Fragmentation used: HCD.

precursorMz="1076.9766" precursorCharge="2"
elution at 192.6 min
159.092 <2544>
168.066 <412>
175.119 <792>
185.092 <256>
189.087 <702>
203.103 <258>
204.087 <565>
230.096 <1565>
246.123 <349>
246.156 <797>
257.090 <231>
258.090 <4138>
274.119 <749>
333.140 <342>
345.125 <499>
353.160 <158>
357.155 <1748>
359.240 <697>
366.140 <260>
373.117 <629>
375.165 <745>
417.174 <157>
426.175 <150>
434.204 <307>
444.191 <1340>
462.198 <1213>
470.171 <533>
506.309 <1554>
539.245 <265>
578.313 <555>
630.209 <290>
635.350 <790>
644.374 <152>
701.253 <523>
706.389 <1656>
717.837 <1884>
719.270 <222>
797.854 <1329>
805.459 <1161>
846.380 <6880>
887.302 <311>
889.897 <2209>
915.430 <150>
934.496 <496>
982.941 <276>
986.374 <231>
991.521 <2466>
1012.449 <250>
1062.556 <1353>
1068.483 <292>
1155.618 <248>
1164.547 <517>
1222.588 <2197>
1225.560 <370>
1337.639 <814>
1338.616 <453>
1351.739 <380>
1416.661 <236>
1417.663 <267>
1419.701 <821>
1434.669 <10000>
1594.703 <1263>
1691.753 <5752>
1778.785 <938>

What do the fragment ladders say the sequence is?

Precursor at m/z 1076.9766 and 2+, hence neutral mass 2151.939 Da.

In the y series, reading runs from the C-terminus and begins at water plus a proton (19.018):
y1 175.119: +156.101 = R
y2 246.156: +71.037 = A
y3 359.240: +113.084 = L/I
y4 506.309: +147.069 = F
y5 635.350: +129.041 = E
y6 706.389: +71.039 = A
y7 805.459: +99.070 = V
y8 934.496: +129.037 = E
y9 991.521: +57.025 = G
y10 1062.556: +71.035 = A
y11 1222.588: +160.032 = C(+57.02)
y13 1434.669: +212.081 = a gap that may be D + P (this step gives no order)
y14 1594.703: +160.034 = C(+57.02)
y15 1691.753: +97.050 = P
y16 1778.785: +87.032 = S
Difference between MH+ and the last y ion: 374.16 = a gap that this step does not resolve

Starting from a proton (1.007), the b series reads from the N-terminus:
b2 189.087: +188.080 = a gap that may be G + M, or S + T (this step gives no order)
b3 375.165: +186.078 = W
b4 462.198: +87.033 = S

Partial sequence: <gap 188.080>WSPC(+57.02)<gap 212.081>C(+57.02)AGEVAEFLAR. Mass does not tell L from I, so L stands for either.

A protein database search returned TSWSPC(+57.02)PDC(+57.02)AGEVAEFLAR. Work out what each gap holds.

The gap of 188.080 is TS, calculated 188.080.
The gap of 212.081 is PD, calculated 212.080.
Peptide mass: 2151.935 Da (calculated).

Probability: 0.99
Assignments: y(1) = 175.119, y(2) = 246.156, y(3) = 359.240, y(4) = 506.309, y(5) = 635.350, y(6) = 706.389, y(7) = 805.459, y(8) = 934.496, y(9) = 991.521, y(10) = 1062.556, y(11) = 1222.588, y(13) = 1434.669, y(13) 2+ = 717.837, y(14) = 1594.703, y(14) 2+ = 797.854, y(15) = 1691.753, y(15) 2+ = 846.380, y(16) = 1778.785, y(16) 2+ = 889.897, y(17) 2+ = 982.941, b(2) = 189.087, b(3) = 375.165, b(4) = 462.198, y(13)-H2O = 1416.661, b(3)-H2O = 357.155, b(4)-H2O = 444.191, a(4) = 434.204, int(SP) = 185.092, int(PC(+57.02)-CO) = 230.096, int(SW-CO) = 246.123, int(PC(+57.02)) = 258.090, int(SW) = 274.119, int(SPC(+57.02)) = 345.125, int(C(+57.02)PD) = 373.117, int(PC(+57.02)PD) = 470.171, imm(W) = 159.092, y(13)-H2O iso1 = 1417.663